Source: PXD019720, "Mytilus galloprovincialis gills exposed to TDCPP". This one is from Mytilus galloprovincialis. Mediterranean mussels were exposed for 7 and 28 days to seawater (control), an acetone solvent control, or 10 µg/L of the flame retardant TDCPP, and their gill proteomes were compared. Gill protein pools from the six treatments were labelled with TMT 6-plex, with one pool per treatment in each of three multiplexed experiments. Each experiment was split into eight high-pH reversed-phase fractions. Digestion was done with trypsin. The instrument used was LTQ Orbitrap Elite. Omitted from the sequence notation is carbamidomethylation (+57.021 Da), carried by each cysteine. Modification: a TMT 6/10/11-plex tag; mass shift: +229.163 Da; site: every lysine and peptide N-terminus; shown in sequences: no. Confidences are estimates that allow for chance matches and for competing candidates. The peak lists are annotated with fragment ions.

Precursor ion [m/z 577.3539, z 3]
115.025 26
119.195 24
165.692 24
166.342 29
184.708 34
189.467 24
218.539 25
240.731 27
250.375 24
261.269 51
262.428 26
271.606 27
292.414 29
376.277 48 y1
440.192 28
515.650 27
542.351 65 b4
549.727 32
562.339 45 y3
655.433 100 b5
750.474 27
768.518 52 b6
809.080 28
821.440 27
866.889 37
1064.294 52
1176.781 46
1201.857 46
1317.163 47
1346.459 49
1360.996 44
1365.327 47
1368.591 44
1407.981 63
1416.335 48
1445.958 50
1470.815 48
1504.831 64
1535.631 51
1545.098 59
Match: AVAALLAITDADK, 90%
Explained intensity: 19% | Bonds covered: 5 of 12 | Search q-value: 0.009